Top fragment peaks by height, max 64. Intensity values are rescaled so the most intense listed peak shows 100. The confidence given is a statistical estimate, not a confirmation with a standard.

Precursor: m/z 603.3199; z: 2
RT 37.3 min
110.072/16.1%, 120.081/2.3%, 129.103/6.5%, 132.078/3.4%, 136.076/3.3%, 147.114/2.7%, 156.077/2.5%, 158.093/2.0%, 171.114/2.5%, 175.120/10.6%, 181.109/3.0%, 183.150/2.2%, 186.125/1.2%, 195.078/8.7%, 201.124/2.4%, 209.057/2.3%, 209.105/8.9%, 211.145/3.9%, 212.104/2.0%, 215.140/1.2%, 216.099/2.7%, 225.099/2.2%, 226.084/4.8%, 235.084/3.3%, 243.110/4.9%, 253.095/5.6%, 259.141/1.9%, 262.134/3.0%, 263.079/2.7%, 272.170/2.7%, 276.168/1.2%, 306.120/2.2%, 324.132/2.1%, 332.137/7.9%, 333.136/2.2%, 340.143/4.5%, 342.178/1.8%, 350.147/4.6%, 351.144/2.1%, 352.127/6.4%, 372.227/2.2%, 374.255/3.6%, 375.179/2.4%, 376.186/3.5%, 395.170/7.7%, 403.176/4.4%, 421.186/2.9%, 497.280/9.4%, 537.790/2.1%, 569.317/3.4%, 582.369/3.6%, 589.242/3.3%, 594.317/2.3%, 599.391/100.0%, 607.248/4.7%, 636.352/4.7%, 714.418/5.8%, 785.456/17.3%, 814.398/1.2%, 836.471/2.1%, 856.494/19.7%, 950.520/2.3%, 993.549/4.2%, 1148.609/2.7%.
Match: PN(deam)HAADPIITR [firm]
Theoretical neutral mass: 1204.6200 Da | Precursor error: +4.3 ppm | Taxon: Homo sapiens
Matched peaks:
- imm H, 110.072
- y1-NH3, 158.093
- y1, 175.120
- int HA-CO, 181.109
- int PI-CO, 183.150
- b2-H2O, 195.078
- int HA, 209.105
- int PI, 211.145
- int IT, 215.140
- int N(deam)H-CO, 225.099
- int N(deam)H, 253.095
- y2-NH3, 259.141
- y2, 276.168
- int N(deam)HA, 324.132
- b3-H2O, 332.137
- b3, 350.147
- y3-NH3, 372.227
- int N(deam)HAA, 395.170
- b4-H2O, 403.176
- b4, 421.186
- y9 2+, 497.280
- y5-NH3, 582.369
- b6-H2O, 589.242
- prec-H2O 2+, 594.317
- y5, 599.391
- b6, 607.248
- y6, 714.418
- y7, 785.456
- y8, 856.494
- y9, 993.549

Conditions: Biological source: Homo sapiens. Fragmentation: HCD.